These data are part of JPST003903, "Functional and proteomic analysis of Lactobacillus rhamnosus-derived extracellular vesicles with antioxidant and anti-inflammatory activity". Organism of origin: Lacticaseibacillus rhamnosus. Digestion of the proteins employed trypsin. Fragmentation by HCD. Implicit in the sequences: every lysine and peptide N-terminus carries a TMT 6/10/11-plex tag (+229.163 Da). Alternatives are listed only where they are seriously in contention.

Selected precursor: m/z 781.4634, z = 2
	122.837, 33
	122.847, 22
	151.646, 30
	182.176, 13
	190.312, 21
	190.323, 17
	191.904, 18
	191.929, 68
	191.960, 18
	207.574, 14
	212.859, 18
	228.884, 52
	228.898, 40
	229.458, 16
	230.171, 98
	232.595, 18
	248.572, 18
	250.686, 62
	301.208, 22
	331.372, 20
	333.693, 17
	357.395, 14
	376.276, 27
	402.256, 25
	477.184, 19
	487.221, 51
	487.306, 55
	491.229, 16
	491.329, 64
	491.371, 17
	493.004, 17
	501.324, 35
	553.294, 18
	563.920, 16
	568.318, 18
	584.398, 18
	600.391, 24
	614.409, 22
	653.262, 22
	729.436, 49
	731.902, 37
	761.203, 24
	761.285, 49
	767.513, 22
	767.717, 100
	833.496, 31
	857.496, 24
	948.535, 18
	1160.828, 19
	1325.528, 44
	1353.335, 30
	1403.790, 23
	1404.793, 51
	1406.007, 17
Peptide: ATVLDQIESK
Chance of being right: 99%
Explained intensity: 20%; Bond coverage: 7 of 9; Residues whose order the peaks leave open: I7-S9
Assigned peaks:
376.276  y1
833.496  y5
301.208  b1
402.256  b2
501.324  b3
614.409  b4
729.436  b5
857.496  b6
230.171  tag ion